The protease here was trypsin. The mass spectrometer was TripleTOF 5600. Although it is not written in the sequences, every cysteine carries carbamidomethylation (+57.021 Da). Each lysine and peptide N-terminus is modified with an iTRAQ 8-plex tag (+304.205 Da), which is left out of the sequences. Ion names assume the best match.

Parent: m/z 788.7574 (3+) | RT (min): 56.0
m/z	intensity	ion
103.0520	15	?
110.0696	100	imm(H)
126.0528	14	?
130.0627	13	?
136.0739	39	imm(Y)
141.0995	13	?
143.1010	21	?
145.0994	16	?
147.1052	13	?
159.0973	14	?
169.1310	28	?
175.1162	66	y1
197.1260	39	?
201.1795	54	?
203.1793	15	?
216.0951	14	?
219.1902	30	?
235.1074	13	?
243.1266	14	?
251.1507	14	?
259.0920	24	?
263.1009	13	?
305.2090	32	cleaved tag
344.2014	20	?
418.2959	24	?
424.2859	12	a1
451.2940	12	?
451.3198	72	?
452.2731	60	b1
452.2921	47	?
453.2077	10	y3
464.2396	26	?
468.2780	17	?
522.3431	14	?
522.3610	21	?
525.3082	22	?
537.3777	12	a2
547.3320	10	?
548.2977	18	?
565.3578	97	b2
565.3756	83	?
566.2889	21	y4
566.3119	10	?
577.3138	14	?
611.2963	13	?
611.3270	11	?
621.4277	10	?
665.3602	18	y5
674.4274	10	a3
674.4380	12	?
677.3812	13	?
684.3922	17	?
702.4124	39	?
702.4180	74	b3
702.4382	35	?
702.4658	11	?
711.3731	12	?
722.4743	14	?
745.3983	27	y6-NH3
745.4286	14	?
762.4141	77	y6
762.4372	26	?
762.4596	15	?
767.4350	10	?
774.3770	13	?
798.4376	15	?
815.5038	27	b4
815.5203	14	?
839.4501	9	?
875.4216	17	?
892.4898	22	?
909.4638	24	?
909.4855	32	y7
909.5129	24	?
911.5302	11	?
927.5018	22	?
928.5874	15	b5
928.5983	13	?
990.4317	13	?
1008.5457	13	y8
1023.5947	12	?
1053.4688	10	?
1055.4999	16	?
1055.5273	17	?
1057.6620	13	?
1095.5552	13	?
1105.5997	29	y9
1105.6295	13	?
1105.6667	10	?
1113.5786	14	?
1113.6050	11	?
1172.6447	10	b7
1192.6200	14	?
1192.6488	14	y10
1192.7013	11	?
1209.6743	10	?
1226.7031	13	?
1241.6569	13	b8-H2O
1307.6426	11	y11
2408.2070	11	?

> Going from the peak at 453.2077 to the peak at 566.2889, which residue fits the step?
Subtraction gives 113.0812, which matches the residue mass of leucine or isoleucine (L/I) (113.0841).

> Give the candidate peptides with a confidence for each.
FLHIIEDSPVFPVIYDR
How sure: 99%
Not ruled out: none
Probably co-isolated: YGWTGGEIGFDTYFSMAR (3+), giving 611.2963 [y5], 711.3731 [b3], 990.4317 [y8], 1055.4999 [b7]